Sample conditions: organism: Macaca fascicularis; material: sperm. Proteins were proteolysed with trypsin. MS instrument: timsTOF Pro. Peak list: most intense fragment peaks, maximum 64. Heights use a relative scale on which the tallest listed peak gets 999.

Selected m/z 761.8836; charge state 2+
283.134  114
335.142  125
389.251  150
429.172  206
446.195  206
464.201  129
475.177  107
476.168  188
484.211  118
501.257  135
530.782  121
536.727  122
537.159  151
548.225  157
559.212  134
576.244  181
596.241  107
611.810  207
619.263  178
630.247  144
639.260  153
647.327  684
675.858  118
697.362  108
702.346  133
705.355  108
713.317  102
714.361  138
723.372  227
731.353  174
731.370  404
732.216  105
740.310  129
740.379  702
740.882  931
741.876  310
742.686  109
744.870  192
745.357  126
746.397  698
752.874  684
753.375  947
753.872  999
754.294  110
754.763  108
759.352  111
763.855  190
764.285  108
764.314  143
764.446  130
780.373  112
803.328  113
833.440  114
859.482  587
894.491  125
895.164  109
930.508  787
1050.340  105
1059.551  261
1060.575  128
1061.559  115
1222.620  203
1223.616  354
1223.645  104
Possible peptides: {"EK[Carbamyl]YEAIVEENKK": 0.90}
PTMs: carbamylation on K2; Monoisotopic mass: 1521.7675 Da; Matched intensity: 46%; Bond coverage: 8 of 11; Neutral mass: 1521.753 Da; Order not fixed by the main ion series: N10-K12
Labelled peaks: p-NH3++ M+1 (753.87), p-NH3++ (753.38), y8 (930.51), y6 (746.40), y5 (647.33), p-H2O++ (752.87), y7 (859.48), y9 (1059.55), y10++ (611.81), b3-H2O (446.20), y10 (1222.62), y3 (389.25), y4-NH3 (501.26), b3 (464.20), b2-H2O (283.13), b6-H2O (759.35), y11++ (697.36)